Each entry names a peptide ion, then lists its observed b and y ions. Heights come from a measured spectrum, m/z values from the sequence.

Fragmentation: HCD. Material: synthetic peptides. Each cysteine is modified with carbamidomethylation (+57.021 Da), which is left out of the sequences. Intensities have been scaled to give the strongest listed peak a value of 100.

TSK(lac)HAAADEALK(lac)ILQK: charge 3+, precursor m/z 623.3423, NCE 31
  1593.848/2 b14
  1480.764/1 b13
  1342.758/2 y12
  1167.564/11 b11
  1054.480/16 b10
  1014.619/5 y8
  983.443/23 b9
  885.577/17 y7
  854.400/34 b8
  814.540/36 y6
  740.886/8 b13^2+
  740.412/24 y13^2+
  701.456/69 y5
  684.344/3 b12^2+
  668.336/25 b6
  597.299/17 b5
  527.744/16 b10^2+
  526.262/16 b4
  501.340/44 y4
  492.225/25 b9^2+
  443.292/2 y7^2+
  427.704/18 b8^2+
  407.773/9 y6^2+
  388.255/22 y3
  351.231/8 y5^2+
  334.672/7 b6^2+
  275.171/20 y2
  263.635/2 b4^2+
  189.087/2 b2
  147.113/100 y1

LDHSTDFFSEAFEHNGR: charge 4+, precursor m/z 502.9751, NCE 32
  1179.495/1 b10
  1046.465/2 y9
  963.421/1 b8
  959.433/4 y8
  830.390/33 y7
  822.358/4 y14^2+
  816.352/61 b7
  759.353/33 y6
  728.318/1 y12^2+
  670.805/3 y11^2+
  669.284/43 b6
  612.285/38 y5
  597.270/18 y10^2+
  594.261/1 y15^3+
  590.251/8 b10^2+
  554.257/1 b5
  523.736/100 y9^2+
  483.242/54 y4
  482.214/3 b8^2+
  480.220/27 y8^2+
  453.209/9 b4
  415.699/67 y7^2+
  408.680/4 b7^2+
  398.516/5 y10^3+
  380.180/35 y6^2+
  366.177/9 b3
  349.493/8 y9^3+
  346.183/25 y3
  335.146/7 b6^2+
  306.646/11 y5^2+
  277.632/1 b5^2+
  242.125/36 y4^2+
  232.140/18 y2
  229.118/10 b2
  175.119/35 y1

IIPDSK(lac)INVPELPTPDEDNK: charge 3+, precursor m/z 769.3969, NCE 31
  1467.696/3 y13
  1278.694/1 b11
  1254.585/60 y11
  1157.532/8 y10
  1052.599/10 b9
  1040.508/4 y18^2+
  1028.490/18 y9
  953.530/7 b8
  934.468/4 y16^2+
  915.405/100 y8
  839.487/2 b7
  717.305/88 y6
  627.796/15 y11^2+
  620.252/17 y5
  575.329/8 b10^2+
  526.287/1 b5
  514.748/6 y9^2+
  505.225/2 y4
  458.206/56 y8^2+
  439.255/2 b4
  376.183/26 y3
  359.156/46 y6^2+
  324.228/28 b3
  261.156/23 y2
  227.175/92 b2
  147.113/45 y1

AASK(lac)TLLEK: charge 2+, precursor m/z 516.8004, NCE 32
  961.556/16 y8
  890.519/100 y7
  803.487/29 y6
  757.445/4 b7
  644.361/7 b6
  603.371/89 y5
  531.277/5 b5
  502.324/32 y4
  481.282/12 y8^2+
  445.763/42 y7^2+
  430.230/3 b4
  402.247/15 y6^2+
  389.239/58 y3
  322.684/1 b6^2+
  276.155/36 y2
  230.114/16 b3
  147.113/76 y1
  143.081/98 b2